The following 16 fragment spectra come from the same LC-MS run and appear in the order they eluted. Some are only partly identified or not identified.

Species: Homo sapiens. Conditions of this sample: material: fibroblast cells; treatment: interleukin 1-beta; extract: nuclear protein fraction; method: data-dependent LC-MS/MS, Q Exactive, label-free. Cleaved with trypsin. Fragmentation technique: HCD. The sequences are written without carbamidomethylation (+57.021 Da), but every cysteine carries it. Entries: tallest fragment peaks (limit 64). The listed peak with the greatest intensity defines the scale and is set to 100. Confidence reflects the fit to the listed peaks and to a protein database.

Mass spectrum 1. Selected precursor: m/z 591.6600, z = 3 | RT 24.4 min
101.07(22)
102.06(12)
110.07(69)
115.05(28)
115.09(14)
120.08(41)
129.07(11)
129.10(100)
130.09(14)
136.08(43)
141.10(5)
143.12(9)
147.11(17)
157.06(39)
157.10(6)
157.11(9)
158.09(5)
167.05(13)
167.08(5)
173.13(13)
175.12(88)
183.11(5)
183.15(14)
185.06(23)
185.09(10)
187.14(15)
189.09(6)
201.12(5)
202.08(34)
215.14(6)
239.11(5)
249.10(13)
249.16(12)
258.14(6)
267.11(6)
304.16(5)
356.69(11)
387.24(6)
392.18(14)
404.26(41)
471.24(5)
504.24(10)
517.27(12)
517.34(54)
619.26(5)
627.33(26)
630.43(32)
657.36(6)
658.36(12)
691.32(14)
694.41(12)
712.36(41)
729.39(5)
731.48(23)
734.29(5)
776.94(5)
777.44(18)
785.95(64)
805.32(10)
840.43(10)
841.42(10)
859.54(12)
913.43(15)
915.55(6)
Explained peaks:
y1+	175.12
y3+	404.26
y4+	517.34
y5+	630.43
y6+	731.48
y7+	859.54
y13++	785.95
b2+	202.08
b8+	913.43
y1-H2O+	157.11
y1-NH3+	158.09
y3-NH3+	387.24
y13-H2O++	776.94
y13-NH3++	777.44
b2-NH3+	185.06
int(PLRTED)	712.36
Q immonium	101.07
E immonium	102.06
Match: SNPLRTEDQTLITKR isolated at M+1 - probable, 90%
Theoretical neutral mass: 1770.9588 Da
Observed mass: 1771.958 Da (M+1 peak)

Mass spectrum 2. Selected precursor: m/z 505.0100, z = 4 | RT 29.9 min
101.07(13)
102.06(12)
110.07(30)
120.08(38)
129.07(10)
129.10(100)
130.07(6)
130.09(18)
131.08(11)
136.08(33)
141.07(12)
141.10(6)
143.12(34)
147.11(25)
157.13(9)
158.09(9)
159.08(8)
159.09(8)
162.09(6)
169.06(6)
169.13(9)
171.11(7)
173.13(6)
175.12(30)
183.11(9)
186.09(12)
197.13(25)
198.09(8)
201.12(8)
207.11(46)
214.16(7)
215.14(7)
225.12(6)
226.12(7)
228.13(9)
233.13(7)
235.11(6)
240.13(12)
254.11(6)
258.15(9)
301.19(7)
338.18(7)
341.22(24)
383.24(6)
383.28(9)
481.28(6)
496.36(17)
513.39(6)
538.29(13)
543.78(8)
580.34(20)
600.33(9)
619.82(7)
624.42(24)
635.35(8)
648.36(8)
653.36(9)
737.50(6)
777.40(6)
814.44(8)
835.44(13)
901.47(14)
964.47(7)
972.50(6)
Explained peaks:
y1+	147.11
y3+	383.24
y7+	814.44
y8+	901.47
y9+	972.50
y10++	543.78
y11++	600.33
y1-H2O+	129.10
y1-NH3+	130.09
b2-NH3+	225.12
b5-H2O+	481.28
b7-H2O+	653.36
a1+	101.07
a2+	214.16
E immonium	102.06
H immonium	110.07
Match: QLGISATM[+15.9949]LNASSSKEHVK - probable, 90%
Theoretical neutral mass: 2016.0310 Da
Error: -9.9 ppm
Observed mass: 2016.011 Da

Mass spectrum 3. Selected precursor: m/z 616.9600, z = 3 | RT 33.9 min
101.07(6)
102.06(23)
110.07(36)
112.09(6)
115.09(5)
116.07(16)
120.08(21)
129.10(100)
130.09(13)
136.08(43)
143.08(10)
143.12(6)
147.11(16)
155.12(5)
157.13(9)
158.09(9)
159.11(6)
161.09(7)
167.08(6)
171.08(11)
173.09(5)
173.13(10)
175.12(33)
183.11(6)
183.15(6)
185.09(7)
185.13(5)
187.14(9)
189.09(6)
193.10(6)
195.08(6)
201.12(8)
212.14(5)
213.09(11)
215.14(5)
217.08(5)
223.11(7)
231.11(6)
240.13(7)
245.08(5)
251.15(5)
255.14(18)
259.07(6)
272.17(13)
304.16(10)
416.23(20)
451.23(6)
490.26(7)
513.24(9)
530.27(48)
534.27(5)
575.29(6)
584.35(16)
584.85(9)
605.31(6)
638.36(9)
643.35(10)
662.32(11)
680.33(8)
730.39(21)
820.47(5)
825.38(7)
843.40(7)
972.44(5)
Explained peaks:
y1+	175.12
y2+	272.17
y4+	416.23
y5+	530.27
y6+	643.35
y7+	730.39
b4+	451.23
b7+	680.33
b8+	843.40
b9+	972.44
y1-NH3+	158.09
y2-NH3+	255.14
y5-NH3+	513.24
b5-H2O+	534.27
b6-H2O+	605.31
b7-H2O+	662.32
b8-H2O+	825.38
a1+	102.06
a2+	173.09
int(AL-CO)	157.13
int(SP-H2O)	167.08
int(SL-CO)	173.13
int(SL-H2O)	183.11
int(SP)	185.09
int(AL)	185.13
int(SL)	201.12
int(LH)	251.15
H immonium	110.07
R-NH3 immonium	112.09
Y immonium	136.08
Match: EALHTAGYEM[+15.9949]SLNGSPR - probable, 90%
Theoretical neutral mass: 1847.8472 Da
Error: +5.9 ppm
Observed mass: 1847.858 Da

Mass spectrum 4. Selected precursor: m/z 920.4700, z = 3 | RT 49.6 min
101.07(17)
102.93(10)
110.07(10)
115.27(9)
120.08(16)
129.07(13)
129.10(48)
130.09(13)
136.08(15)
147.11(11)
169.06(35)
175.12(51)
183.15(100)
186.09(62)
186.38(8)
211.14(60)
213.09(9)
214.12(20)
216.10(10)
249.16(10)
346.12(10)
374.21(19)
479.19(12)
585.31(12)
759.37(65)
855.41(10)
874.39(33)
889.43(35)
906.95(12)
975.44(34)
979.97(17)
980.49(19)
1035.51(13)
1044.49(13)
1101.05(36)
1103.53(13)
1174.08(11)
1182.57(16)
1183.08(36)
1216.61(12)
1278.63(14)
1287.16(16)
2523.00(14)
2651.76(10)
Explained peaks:
y1+	175.12
y3+	374.21
y5+	585.31
y7+	759.37
y8+	874.39
y9+	975.44
y10+	1103.53
y11+	1216.61
y16++	906.95
y17++	980.49
y18++	1044.49
y19++	1101.05
y20++	1182.57
b2+	186.09
y20-NH3++	1174.08
y22-H2O++	1278.63
b2-NH3+	169.06
b18-H2O++	1035.51
int(PI-CO)	183.15
int(PI)	211.14
Q immonium	101.07
H immonium	110.07
F immonium	120.08
Y immonium	136.08
Match: GQPIYIQFSN[+0.9840]HKELKTDSSPNQAR - likely, 70%; GQPIYIQ[+0.9840]FSNHKELKTDSSPNQAR - unlikely, 15%; none of these - unlikely, 15%
These differ only in where the modification sits.
Observed mass: 2758.388 Da

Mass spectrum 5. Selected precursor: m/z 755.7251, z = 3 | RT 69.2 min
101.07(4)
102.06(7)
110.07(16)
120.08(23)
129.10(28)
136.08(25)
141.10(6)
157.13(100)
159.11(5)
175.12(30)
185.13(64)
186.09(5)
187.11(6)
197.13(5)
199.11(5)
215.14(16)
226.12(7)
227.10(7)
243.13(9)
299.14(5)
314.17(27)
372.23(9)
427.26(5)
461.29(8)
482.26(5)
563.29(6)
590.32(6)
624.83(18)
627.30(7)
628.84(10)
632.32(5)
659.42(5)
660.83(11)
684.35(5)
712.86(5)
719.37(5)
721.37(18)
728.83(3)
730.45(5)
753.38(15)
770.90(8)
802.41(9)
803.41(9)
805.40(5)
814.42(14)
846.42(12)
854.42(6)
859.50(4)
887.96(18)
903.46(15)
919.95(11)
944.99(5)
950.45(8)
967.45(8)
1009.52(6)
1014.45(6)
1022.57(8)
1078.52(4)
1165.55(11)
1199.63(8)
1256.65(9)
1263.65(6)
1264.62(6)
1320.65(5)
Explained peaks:
y1+	175.12
y4+	461.29
y5+	590.32
y6+	719.37
y8+	967.45
y11+	1263.65
y11++	632.32
y12+	1320.65
y12++	660.83
y14++	753.38
y16++	846.42
y17++	919.95
b2+	185.13
b3+	314.17
b4+	427.26
y3-H2O+	372.23
y7-CH4SO+	802.41
y8-CH4SO+	903.46
y9-NH3+	1078.52
y12-CH4SO+	1256.65
y12-CH4SO++	628.84
y14-CH4SO++	721.37
y16-CH4SO++	814.42
y17-CH4SO++	887.96
a2+	157.13
int(SV-CO)	159.11
int(GQ)	186.09
int(SV)	187.11
int(IE-CO)	215.14
int(GPA)	226.12
int(IE)	243.13
Q immonium	101.07
E immonium	102.06
F immonium	120.08
y7-CH4SO+ isotope	803.41
Match: AIELFSVGQGPAKTM[+15.9949]EEASKR - confident, 99%
Theoretical neutral mass: 2264.1471 Da
Error: +2.8 ppm
Observed mass: 2264.153 Da

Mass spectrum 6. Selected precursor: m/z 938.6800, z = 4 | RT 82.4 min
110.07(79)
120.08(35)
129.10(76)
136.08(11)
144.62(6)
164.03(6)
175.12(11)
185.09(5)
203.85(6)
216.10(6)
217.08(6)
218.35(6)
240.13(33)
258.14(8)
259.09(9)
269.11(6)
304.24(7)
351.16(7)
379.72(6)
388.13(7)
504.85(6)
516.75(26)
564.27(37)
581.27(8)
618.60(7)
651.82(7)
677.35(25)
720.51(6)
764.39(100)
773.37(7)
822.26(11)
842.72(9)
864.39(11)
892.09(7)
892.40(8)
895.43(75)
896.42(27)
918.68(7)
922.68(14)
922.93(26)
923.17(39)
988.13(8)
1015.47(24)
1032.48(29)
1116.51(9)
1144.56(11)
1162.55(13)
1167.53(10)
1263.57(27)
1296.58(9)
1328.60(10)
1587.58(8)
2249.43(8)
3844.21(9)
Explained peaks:
y1+	175.12
y6+	564.27
y7+	677.35
y8+	764.39
y9+	895.43
y10+	1032.48
y10++	516.75
y11++	581.27
b2+	258.14
b6+	773.37
b9+	1162.55
b19++	1167.53
b21+++	864.39
y10-NH3+	1015.47
b2-H2O+	240.13
b9-H2O+	1144.56
p-CH4SO++++	922.68
int(ES)	217.08
int(HM)	269.11
int(EEE)	388.13
H immonium	110.07
F immonium	120.08
p-CH4SO++++ isotope	922.93
p-CH4SO++++ 2nd isotope	923.17
Match: KEKEEEELFPESERPEM[+15.9949]LSEQEHMSISGSSAR - probable, 90%
Theoretical neutral mass: 3750.6989 Da
Error: -2.1 ppm
Observed mass: 3750.691 Da

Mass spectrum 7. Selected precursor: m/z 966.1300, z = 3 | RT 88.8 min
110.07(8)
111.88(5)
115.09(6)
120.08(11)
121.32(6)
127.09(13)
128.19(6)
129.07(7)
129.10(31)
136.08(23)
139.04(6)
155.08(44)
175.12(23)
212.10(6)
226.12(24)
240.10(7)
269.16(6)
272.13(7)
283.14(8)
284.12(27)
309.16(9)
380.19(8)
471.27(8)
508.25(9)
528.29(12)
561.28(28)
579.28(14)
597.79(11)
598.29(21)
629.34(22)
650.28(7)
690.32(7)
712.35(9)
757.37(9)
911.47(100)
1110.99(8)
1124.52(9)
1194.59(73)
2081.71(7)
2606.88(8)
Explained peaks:
y1+	175.12
y5+	471.27
y6+	528.29
y7+	629.34
y10+	911.47
y13+	1194.59
y13++	597.79
b2+	155.08
b4+	309.16
b5+	380.19
b7+	508.25
b8+	579.28
b8-H2O+	561.28
a2+	127.09
int(GA)	129.07
int(PQ)	226.12
int(GPQ)	283.14
int(GEP)	284.12
F immonium	120.08
y13++ isotope	598.29
Match: GPPGAAGAPGPQGFQGPAGEPGEPGQTGPAGAR isolated at M+1 - probable, 85%; none of these - unlikely, 15%
Theoretical neutral mass: 2894.3696 Da
Observed mass: 2895.368 Da (M+1 peak)

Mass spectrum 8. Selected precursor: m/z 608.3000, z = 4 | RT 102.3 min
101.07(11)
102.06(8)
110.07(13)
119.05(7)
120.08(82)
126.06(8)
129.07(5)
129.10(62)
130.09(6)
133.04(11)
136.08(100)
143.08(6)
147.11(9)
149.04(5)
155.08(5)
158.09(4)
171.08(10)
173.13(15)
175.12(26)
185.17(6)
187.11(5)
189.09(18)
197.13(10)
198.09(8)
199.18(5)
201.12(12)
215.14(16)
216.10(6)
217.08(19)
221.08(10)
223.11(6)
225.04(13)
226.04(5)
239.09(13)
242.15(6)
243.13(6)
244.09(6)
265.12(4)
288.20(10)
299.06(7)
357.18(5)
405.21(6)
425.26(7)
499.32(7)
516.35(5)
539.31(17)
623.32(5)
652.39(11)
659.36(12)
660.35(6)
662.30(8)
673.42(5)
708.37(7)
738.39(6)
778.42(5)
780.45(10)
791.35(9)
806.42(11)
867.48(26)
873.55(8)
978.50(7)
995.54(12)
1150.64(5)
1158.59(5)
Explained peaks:
y1+	175.12
y2+	288.20
y3+	425.26
y4+	539.31
y5+	652.39
y6+	780.45
y7+	867.48
y8+	995.54
y9+	1158.59
y10++	623.32
b5+	499.32
b6+	659.36
b7+	806.42
y1-NH3+	158.09
y8-NH3+	978.50
int(TS-H2O)	171.08
int(LS-CO)	173.13
int(SV)	187.11
int(TS)	189.09
int(QS-H2O)	198.09
int(LS)	201.12
int(QS)	216.10
int(QI)	242.15
Q immonium	101.07
H immonium	110.07
F immonium	120.08
C(cam) immonium	133.04
Y immonium	136.08
Match: KLSVACFYGGTSYQSQINHIR isolated at M+1 - probable, 90%
Theoretical neutral mass: 2428.1958 Da
Observed mass: 2429.171 Da (M+1 peak)

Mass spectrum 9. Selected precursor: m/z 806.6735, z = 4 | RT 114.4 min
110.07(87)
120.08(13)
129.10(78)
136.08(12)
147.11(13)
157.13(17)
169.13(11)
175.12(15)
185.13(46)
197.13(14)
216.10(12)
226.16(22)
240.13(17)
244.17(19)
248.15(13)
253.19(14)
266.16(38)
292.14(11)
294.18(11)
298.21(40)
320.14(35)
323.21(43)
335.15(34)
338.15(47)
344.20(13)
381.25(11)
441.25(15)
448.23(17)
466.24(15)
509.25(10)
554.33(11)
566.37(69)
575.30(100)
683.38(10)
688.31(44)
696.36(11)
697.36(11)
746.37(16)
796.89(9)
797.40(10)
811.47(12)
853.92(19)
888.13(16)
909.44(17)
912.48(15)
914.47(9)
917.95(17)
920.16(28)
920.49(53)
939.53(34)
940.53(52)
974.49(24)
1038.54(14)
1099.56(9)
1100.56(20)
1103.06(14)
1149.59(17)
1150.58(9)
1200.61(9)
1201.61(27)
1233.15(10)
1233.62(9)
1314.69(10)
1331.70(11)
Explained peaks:
y1+	175.12
y2+	335.15
y9+	1149.59
y9++	575.30
y13++	746.37
y14++	796.89
y15++	853.92
y16++	917.95
y17++	974.49
y18++	1038.54
y19++	1103.06
y21++	1233.15
y24+++	920.16
b3+	338.15
b4+	466.24
y7-NH3+	912.48
y16-NH3++	909.44
b3-H2O+	320.14
b4-H2O+	448.23
int(PPV)	294.18
int(KPP)	323.21
int(PVF)	344.20
int(PPVF)	441.25
int(PPVFI)	554.33
int(PPVFIE)	683.38
H immonium	110.07
F immonium	120.08
Y immonium	136.08
y14++ isotope	797.40
y24+++ isotope	920.49
Match: EAHKPPVFIEKLQNTGVADGYPVRLECR - probable, 90%
Theoretical neutral mass: 3222.6608 Da
Error: +1.3 ppm
Observed mass: 3222.665 Da

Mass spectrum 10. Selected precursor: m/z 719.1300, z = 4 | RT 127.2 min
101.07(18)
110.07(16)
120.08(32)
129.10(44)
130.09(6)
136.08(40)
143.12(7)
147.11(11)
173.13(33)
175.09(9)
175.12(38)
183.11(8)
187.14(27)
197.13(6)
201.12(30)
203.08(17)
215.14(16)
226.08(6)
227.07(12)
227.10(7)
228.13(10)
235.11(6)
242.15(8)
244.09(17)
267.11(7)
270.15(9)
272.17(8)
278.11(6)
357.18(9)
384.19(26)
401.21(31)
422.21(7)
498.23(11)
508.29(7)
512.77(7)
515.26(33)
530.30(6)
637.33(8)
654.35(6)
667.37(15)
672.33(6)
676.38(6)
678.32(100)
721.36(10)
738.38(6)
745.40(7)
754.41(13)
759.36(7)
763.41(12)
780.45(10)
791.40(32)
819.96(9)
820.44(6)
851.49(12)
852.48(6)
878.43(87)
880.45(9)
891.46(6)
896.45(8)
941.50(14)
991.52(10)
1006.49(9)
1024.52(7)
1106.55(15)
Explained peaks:
y1+	175.12
y3+	401.21
y4+	515.26
y5+	678.32
y6+	791.40
y7+	878.43
y8+	991.52
y9+	1106.55
b4+	508.29
b5+	637.33
b6+	738.38
b8+	896.45
b9+	1024.52
b9++	512.77
b12++	676.38
b14++	763.41
b15++	819.96
b17++	941.50
y3-NH3+	384.19
y4-NH3+	498.23
b6-NH3+	721.36
b12-H2O++	667.37
b14-H2O++	754.41
int(IS-CO)	173.13
int(IS-H2O)	183.11
int(IT-CO)	187.14
int(IT-H2O)	197.13
int(IS)	201.12
int(IT)	215.14
int(PE)	227.10
int(LQ)	242.15
int(QD)	244.09
int(EH)	267.11
int(YN)	278.11
int(LQD)	357.18
Q immonium	101.07
H immonium	110.07
Y immonium	136.08
Match: KIEHETGTKITISSLQDLSIYNPER isolated at M+1 - probable, 90%
Theoretical neutral mass: 2871.4978 Da
Observed mass: 2872.491 Da (M+1 peak)

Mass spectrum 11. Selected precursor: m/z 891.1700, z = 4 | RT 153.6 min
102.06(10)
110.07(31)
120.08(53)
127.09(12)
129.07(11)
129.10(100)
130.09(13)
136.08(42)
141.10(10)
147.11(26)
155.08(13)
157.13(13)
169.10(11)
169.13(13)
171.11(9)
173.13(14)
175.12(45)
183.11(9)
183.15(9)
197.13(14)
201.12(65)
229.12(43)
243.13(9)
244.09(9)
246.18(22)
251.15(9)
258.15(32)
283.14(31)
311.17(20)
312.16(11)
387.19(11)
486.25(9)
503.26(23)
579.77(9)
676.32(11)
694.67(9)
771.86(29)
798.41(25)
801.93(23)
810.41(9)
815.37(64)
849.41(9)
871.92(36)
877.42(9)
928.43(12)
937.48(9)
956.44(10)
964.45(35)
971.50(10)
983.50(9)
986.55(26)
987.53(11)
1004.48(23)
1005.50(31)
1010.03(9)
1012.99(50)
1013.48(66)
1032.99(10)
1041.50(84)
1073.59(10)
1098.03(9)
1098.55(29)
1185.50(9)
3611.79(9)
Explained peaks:
y1+	175.12
y8+	1005.50
y8++	503.26
y13++	771.86
y14++	815.37
y15++	871.92
y17++	964.45
y18++	1012.99
y19++	1041.50
y19+++	694.67
y20++	1098.03
b2+	201.12
y11-NH3++	676.32
y18-NH3++	1004.48
y19-NH3++	1032.99
b2-H2O+	183.11
b3-H2O+	312.16
a2+	173.13
int(GP-CO)	127.09
int(GP)	155.08
int(IG)	171.11
int(LD)	229.12
int(LE)	243.13
int(EN)	244.09
int(EK)	258.15
int(PGQ)	283.14
E immonium	102.06
F immonium	120.08
Y immonium	136.08
Match: ISENSYSLDDLEIGPGQLSSSTFDSEKNESRR isolated at M+1 - possible, 60%; ISEN[+0.9840]SYSLDDLEIGPGQLSSSTFDSEKNESRR - unlikely, 25%
A deamidated peptide is hard to tell from a heavier isotope of the unmodified one.
Observed mass: 3560.651 Da (M+1 peak)

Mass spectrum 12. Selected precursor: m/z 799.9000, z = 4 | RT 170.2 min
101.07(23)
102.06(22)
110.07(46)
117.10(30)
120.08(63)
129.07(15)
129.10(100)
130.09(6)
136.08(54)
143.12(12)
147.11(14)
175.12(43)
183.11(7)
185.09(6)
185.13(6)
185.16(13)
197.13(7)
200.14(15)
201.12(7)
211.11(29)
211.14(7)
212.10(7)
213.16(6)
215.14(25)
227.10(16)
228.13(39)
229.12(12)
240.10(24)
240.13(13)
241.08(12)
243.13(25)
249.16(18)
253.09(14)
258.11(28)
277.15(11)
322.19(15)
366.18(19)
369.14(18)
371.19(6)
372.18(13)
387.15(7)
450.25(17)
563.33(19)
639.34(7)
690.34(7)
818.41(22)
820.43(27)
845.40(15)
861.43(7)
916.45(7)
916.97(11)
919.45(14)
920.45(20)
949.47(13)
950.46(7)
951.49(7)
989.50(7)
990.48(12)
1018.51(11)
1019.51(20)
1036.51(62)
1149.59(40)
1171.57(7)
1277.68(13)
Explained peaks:
y1+	175.12
y2+	322.19
y3+	450.25
y4+	563.33
y6+	820.43
y7+	949.47
y8+	1036.51
y9+	1149.59
y10+	1277.68
y10++	639.34
y16++	989.50
b2+	228.13
b2-NH3+	211.11
a2+	200.14
int(EQE-H2O)	369.14
int(QEL)	371.19
int(EQE)	387.15
Q immonium	101.07
E immonium	102.06
F immonium	120.08
Match: VQEQELKSEFEQNLSEKLSEQELQFR isolated at M+1 - likely, 65%; VQEQELKSEFEQN[+0.9840]LSEKLSEQELQFR - unlikely, 15%; none of these - unlikely, 20%
Observed mass: 3195.571 Da (M+1 peak)

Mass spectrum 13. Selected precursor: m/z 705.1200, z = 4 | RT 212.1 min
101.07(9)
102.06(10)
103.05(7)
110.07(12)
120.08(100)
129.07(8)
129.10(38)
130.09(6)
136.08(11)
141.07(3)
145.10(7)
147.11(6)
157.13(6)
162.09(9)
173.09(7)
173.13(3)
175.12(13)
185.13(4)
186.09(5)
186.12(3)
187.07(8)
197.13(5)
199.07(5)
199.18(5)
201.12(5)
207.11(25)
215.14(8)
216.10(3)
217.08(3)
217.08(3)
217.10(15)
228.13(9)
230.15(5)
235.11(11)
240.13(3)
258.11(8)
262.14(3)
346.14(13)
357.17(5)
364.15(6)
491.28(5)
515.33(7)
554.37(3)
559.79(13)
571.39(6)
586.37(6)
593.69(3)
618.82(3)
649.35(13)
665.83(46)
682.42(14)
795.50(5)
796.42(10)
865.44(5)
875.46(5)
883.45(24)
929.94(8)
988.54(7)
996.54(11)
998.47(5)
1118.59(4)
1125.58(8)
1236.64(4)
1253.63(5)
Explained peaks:
y1+	147.11
y2+	262.14
y4+	491.28
y6+	649.35
y7+	796.42
y8+	883.45
y9+	996.54
y10+	1125.58
y11+	1253.63
b2+	235.11
b3+	364.15
y1-H2O+	129.10
y1-NH3+	130.09
y8-H2O+	865.44
b2-H2O+	217.10
b3-H2O+	346.14
a2+	207.11
int(AG)	129.07
int(TA-CO)	145.10
int(TA)	173.09
int(IS-CO)	173.13
int(LT-H2O)	197.13
int(SE-H2O)	199.07
int(IS)	201.12
int(LT)	215.14
int(SE)	217.08
int(VQ)	228.13
int(TK)	230.15
int(QE)	258.11
Q immonium	101.07
E immonium	102.06
F immonium	120.08
Match: FSELTAEKLGFAGLVQEISFGTTKDK isolated at M+1 - likely, 70%; FSELTAEKLGFAGLVQ[+0.9840]EISFGTTKDK - unlikely, 20%
A deamidated peptide is hard to tell from a heavier isotope of the unmodified one.
Observed mass: 2816.451 Da (M+1 peak)

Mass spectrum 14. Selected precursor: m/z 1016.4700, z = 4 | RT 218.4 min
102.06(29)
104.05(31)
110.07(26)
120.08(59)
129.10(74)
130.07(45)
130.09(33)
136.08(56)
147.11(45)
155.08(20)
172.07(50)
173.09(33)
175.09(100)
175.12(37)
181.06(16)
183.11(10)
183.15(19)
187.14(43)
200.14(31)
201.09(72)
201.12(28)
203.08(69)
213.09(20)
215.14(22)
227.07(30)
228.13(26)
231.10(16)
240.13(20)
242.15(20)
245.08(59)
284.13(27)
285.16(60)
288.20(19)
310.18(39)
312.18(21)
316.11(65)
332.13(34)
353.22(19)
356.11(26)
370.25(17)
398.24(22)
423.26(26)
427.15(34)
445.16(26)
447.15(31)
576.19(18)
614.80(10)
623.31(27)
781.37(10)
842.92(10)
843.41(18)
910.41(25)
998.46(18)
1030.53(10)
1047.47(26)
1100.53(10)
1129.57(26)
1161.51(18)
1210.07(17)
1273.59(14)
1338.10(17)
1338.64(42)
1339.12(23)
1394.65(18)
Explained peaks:
y1+	147.11
y2+	310.18
y3+	423.26
y6+	781.37
y7+	910.41
y8+	1047.47
y9+	1161.51
y21++	1273.59
y23++	1394.65
b2+	203.08
b3+	332.13
b4+	447.15
b5+	576.19
y1-H2O+	129.10
y1-NH3+	130.09
a2+	175.09
int(GGL)	228.13
int(IGN)	285.16
int(AED)	316.11
int(IGNL)	398.24
int(AEDE)	445.16
E immonium	102.06
M immonium	104.05
H immonium	110.07
Y immonium	136.08
Match: MAEDEAETIGNLIEECGGLEKIEQLQNHENEDIYK isolated at M+1 - probable, 85%; none of these - unlikely, 15%
Theoretical neutral mass: 4060.8518 Da
Observed mass: 4061.851 Da (M+1 peak)

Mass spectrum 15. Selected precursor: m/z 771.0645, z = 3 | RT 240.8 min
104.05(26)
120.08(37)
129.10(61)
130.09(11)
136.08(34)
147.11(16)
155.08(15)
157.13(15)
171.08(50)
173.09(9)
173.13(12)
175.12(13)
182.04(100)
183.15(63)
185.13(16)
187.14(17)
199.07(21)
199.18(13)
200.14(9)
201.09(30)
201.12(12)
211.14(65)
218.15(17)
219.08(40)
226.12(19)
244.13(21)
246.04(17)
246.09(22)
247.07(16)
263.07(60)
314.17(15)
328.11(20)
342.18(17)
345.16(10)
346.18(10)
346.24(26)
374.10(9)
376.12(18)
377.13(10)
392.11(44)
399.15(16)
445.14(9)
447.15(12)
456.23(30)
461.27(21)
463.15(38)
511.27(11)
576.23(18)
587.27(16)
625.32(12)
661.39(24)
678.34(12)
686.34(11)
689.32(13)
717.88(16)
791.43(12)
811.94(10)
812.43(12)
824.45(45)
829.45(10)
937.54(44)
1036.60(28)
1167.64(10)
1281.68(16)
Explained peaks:
y1+	147.11
y2+	218.15
y3+	346.24
y4+	461.27
y6+	661.39
y7+	824.45
y8+	937.54
y9+	1036.60
y10+	1167.64
y11+	1281.68
y14++	811.94
b2+	263.07
b3+	392.11
b4+	463.15
b5+	576.23
b6+	689.32
y1-H2O+	129.10
y1-NH3+	130.09
y2-H2O+	200.14
y2-NH3+	201.12
b2-CH4SO+	199.07
b3-CH4SO+	328.11
b3-H2O+	374.10
b4-CH4SO+	399.15
b4-H2O+	445.14
b6-CH4SO+	625.32
int(EAL)	314.17
int(PLM)	342.18
int(NMV)	345.16
int(MNM)	377.13
int(PLMN)	456.23
int(PLMNM)	587.27
int(PLMNMV)	686.34
M immonium	104.05
Y immonium	136.08
y14++ isotope	812.43
Match: DM[+15.9949]EALLPLMNMVIYSIDKAK - confident, 99%
Theoretical neutral mass: 2310.1673 Da
Error: +1.9 ppm
Observed mass: 2310.172 Da

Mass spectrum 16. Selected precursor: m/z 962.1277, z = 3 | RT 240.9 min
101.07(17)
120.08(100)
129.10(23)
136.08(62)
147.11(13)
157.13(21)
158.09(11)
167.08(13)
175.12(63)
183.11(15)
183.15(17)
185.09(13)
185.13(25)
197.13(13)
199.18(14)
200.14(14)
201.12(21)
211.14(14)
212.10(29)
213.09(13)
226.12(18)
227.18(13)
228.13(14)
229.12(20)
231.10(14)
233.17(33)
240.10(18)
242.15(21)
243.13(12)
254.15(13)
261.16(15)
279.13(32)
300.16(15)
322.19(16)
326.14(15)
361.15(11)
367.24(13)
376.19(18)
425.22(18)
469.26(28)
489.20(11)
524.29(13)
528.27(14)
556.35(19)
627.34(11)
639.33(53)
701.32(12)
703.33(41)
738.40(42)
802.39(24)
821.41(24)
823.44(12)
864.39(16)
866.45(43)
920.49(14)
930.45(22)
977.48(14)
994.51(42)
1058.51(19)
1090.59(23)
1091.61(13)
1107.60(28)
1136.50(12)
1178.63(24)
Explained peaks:
y1+	175.12
y2+	322.19
y3+	469.26
y5+	703.33
y6+	802.39
y7+	930.45
y8+	1058.51
b2+	261.16
b3+	376.19
b6+	701.32
b7+	864.39
b10+	1136.50
y1-NH3+	158.09
y5-CH4SO+	639.33
y6-CH4SO+	738.40
y7-CH4SO+	866.45
y8-CH4SO+	994.51
y9-CH4SO+	1107.60
y10-CH4SO+	1178.63
a2+	233.17
Q immonium	101.07
F immonium	120.08
Y immonium	136.08
Match: FLDPNNYSANYTEIALQQVSM[+15.9949]FFR - confident, 99%
Theoretical neutral mass: 2883.3538 Da
Error: +2.6 ppm
Observed mass: 2883.361 Da